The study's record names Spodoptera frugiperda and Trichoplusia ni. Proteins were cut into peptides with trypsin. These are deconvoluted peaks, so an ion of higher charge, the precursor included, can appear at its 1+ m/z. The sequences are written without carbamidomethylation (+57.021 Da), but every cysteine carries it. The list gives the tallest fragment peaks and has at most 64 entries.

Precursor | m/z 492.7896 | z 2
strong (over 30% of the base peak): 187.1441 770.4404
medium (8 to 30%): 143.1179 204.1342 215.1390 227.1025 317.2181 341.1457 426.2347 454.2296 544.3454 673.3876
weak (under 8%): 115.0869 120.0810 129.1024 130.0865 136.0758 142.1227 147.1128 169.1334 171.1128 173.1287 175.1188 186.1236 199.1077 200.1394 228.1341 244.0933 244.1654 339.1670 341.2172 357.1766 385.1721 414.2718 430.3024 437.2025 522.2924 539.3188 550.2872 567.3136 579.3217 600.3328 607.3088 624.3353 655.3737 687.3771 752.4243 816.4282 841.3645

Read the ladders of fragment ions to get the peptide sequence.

The precursor at m/z 492.7896, charge 2+, has a neutral mass of 983.565 Da.

y-ion ladder, read starting at the C-terminus, from H2O plus a proton (19.018):
y1 147.1128: +128.0950 = K
y2 204.1342: +57.0214 = G
y3 317.2181: +113.0839 = L/I
y4 430.3024: +113.0843 = L/I
y5 544.3454: +114.0430 = N
y6 673.3876: +129.0422 = E
y7 770.4404: +97.0528 = P
Final y -> MH+: 214.13 = perhaps L/I + T (order unknown)

Sequence with mass gaps: [214.13]PENLLGK. Mass does not tell L from I, so L stands for either.

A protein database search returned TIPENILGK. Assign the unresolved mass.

The gap of 214.13 is TI, calculated 214.132.
Total: 983.565 Da calculated, 983.565 Da from the precursor.

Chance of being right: 0.99
Matched peaks:
* 129.10 = y1-H2O
* 130.09 = y1-NH3
* 143.12 = internal LG-CO
* 147.11 = y1
* 171.11 = internal LG
* 186.12 = y2-H2O
* 187.14 = a2
* 199.11 = internal PE-CO
* 200.14 = internal NI-CO
* 204.13 = y2
* 215.14 = b2
* 227.10 = internal PE
* 228.13 = internal NI
* 244.09 = internal EN
* 317.22 = y3
* 339.17 = internal ENI-H2O
* 341.15 = internal PEN
* 341.22 = internal NIL
* 357.18 = internal ENI
* 430.30 = y4
* 454.23 = internal IPEN
* 544.35 = y5
* 567.31 = internal PENIL
* 624.34 = internal PENILG
* 655.37 = y6-H2O
* 673.39 = y6
* 752.42 = y7-H2O
* 770.44 = y7